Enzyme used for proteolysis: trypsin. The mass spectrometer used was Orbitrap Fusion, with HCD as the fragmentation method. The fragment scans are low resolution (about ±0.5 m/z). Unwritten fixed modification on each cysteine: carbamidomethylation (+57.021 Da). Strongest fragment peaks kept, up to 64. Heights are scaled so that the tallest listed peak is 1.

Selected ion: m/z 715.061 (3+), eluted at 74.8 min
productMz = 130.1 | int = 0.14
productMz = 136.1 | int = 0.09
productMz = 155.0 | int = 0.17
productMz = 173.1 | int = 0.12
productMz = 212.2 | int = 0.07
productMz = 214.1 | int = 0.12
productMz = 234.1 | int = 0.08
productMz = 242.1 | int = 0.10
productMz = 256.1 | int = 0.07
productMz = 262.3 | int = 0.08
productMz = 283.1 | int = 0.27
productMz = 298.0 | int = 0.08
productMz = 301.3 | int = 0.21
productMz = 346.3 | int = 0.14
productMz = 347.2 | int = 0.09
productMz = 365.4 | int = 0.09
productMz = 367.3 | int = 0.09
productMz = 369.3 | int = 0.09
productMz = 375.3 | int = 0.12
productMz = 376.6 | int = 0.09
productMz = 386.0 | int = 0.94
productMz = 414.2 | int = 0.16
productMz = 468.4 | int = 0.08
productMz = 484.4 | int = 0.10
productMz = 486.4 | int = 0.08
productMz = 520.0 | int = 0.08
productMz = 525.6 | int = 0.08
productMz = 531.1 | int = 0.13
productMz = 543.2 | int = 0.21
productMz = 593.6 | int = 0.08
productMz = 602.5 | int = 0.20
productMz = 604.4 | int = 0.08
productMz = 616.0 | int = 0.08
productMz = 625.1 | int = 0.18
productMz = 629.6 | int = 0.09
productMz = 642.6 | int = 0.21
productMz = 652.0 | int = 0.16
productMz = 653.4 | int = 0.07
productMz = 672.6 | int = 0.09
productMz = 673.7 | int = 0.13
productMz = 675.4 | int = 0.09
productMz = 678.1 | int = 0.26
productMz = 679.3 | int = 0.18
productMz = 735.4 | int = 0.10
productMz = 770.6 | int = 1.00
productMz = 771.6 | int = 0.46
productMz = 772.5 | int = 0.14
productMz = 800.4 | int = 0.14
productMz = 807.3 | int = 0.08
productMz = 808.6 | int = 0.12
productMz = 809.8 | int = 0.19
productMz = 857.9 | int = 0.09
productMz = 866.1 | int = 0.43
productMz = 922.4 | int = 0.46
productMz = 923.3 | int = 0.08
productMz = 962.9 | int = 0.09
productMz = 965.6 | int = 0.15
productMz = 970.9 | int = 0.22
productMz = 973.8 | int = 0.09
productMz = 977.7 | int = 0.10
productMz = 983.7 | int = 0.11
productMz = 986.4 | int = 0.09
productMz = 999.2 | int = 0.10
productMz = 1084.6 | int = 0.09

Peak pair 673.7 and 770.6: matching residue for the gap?
Gap 96.9: proline (P), residue mass 97.1.

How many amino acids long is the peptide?
19 residues.

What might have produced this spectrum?
ATQINFNPTWTVPASIVRK (99%)

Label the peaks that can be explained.
b2 at 173.1, b3 at 301.3, y7++ at 386.0, y5 at 602.5, y11++ at 629.6, y6 at 673.7, b6 at 675.4, y12++ at 678.1, y13++ at 735.4, y7 at 770.6, y14++ at 808.6, y16++ at 922.4, y17++ at 986.4, b18++ at 999.2

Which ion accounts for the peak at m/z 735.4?
m/z 735.4 corresponds to y13++, i.e. the last 13 residues (NPTWTVPASIVRK), charge 2+.

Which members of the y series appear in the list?
y5, y6, y7, y11, y12, y13, y14, y16 and y17.

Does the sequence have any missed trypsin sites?
Total missed: 1 (after R18).